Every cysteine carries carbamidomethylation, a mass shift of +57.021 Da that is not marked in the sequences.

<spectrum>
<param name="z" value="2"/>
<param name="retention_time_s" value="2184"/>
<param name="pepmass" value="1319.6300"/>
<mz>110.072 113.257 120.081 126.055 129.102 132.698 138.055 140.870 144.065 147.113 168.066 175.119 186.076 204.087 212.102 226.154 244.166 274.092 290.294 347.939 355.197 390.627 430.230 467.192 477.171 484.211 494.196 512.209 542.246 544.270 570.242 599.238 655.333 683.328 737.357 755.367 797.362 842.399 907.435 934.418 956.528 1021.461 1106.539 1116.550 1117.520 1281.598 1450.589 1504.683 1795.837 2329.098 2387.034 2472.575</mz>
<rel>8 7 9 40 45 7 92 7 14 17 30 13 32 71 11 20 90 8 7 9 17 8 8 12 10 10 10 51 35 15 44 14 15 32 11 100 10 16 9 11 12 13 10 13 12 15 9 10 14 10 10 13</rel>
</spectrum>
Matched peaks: Imm-H = 110.072; Imm-F = 120.081; y1-H2O = 129.102; y1 = 147.113; internal PN = 212.102; y2-H2O = 226.154; y2 = 244.166; y3-H2O = 355.197; y4 = 430.230; internal PNGGGE = 512.209; a6 = 542.246; y6 = 544.270; b6 = 570.242; a7 = 655.333; b7 = 683.328; y8-H2O = 737.357; y8 = 755.367; b8 = 797.362; y9 = 842.399; b9 = 934.418; b10 = 1021.461; b11-H2O = 1116.550; b11-NH3 = 1117.520; b12 = 1281.598; b16 = 1795.837
Plausible peptides:
#1 FNGGGHINHSIFWTNLSPNGGGEPK selected as M+1 (0.75)
#2 FNGGGHINHSIFWTN(+0.98)LSPNGGGEPK (0.15)
Taxon: Homo sapiens
Measured neutral mass: 2637.245 Da (M+1 peak)

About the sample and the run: Species of origin: Homo sapiens. Conditions of this sample: material: ejaculated spermatozoa. Enzymatic digestion was performed using trypsin. The fragments were produced by HCD.